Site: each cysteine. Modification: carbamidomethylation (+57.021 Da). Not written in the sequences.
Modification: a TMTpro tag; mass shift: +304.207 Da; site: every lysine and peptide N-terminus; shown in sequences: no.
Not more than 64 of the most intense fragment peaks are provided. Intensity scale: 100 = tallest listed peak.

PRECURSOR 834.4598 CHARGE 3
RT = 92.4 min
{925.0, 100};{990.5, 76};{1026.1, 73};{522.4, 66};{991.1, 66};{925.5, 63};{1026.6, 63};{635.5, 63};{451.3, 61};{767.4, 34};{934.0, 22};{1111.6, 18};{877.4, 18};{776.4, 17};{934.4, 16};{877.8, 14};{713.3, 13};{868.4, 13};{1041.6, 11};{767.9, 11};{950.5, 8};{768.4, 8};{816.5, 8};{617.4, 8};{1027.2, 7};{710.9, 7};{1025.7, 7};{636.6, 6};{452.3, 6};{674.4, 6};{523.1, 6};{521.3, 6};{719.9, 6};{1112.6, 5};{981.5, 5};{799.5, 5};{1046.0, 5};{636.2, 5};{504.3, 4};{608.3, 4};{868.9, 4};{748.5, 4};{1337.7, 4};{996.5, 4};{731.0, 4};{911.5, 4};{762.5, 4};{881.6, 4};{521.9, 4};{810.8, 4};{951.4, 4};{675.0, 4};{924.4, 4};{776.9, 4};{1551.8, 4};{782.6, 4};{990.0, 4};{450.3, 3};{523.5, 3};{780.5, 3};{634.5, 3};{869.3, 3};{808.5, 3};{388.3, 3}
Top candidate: TQAYLDDPETLDSILAK, probability 0.99
Modified residues: only the fixed ones
Molecular formula: C99[13C]14H183N21[15N]4O37
Calculated mass: 2500.3558 Da
Mass error: +0.7 ppm
Matched intensity: 61%
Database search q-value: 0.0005
From protein: Tryptophan--tRNA ligase (trpS, A0A291QEG7)
Protein positions: 294-310
Measured neutral mass: 2500.358 Da
Residues the ladder does not order: T1-L5, P8-E9, D12-S13
Assigned peaks: {"451.3": "y1+", "522.4": "y2+", "635.5": "y3+", "748.5": "y4+", "950.5": "y6+", "881.6": "b5+", "996.5": "b6+", "1111.6": "b7+", "1337.7": "b9+", "719.9": "b10++", "1551.8": "b11+", "776.4": "b11++", "877.4": "b13++", "934.0": "b14++", "990.5": "b15++", "1026.1": "b16++", "504.3": "y2-H2O+", "710.9": "b10-H2O++", "767.4": "b11-H2O++", "868.4": "b13-H2O++", "925.0": "b14-H2O++", "981.5": "b15-H2O++", "452.3": "y1+ isotope", "951.4": "y6+ isotope", "1112.6": "b7+ isotope"}

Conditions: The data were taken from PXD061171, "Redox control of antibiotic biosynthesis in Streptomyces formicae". Sample origin: Streptomyces formicae. Sample conditions: material: whole-cell biomass; medium: SFM agar; time: 5 days growth. The protease used was trypsin. Fragmentation was carried out by CID, with Orbitrap Eclipse as the instrument. Fragment tolerance: 0.5 m/z.